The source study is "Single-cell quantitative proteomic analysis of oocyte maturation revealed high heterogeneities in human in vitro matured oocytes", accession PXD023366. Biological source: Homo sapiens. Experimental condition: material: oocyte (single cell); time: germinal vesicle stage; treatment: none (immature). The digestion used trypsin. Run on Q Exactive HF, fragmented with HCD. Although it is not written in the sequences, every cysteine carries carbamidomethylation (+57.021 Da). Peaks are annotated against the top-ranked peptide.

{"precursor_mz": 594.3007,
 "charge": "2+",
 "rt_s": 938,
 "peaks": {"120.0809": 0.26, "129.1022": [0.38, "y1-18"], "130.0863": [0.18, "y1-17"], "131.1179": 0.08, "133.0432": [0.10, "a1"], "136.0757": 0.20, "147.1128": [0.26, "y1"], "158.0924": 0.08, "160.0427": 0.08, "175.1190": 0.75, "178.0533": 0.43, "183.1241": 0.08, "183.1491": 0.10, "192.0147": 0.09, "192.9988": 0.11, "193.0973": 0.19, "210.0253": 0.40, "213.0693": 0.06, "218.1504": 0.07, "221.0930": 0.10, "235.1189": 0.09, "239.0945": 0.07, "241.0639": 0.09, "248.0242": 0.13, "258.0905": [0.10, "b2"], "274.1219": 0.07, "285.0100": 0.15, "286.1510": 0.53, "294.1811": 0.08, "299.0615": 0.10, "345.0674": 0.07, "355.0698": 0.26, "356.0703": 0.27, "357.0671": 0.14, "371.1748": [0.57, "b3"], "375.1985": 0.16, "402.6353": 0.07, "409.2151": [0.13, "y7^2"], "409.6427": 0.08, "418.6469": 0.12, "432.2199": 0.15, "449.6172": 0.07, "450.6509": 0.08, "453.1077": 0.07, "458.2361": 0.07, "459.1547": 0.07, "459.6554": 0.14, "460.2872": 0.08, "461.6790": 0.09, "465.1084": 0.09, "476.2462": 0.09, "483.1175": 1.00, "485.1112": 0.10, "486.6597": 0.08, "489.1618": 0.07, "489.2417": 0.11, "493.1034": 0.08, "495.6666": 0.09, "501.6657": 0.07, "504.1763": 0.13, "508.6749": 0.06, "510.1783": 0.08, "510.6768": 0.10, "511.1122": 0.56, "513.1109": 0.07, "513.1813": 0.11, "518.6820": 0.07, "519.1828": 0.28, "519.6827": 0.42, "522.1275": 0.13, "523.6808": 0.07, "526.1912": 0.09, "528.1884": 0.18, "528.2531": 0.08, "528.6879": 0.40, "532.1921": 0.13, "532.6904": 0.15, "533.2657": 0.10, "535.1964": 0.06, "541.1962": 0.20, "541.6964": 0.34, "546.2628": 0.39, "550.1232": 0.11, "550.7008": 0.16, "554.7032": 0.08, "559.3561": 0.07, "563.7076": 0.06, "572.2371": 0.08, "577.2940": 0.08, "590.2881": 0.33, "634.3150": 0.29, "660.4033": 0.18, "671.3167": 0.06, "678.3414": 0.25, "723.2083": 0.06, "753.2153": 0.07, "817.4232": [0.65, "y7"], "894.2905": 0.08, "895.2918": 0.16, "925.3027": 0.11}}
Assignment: CPIPSQCVVK
Confidence: high, 85%
Modifications: only the fixed ones
Molecular formula: C50H86N14O15S2
Error: +2.5 ppm
Source protein: Piwi-like protein 3 (PIWIL3, Q7Z3Z3)
Residues: 602-611
Observed mass: 1186.587 Da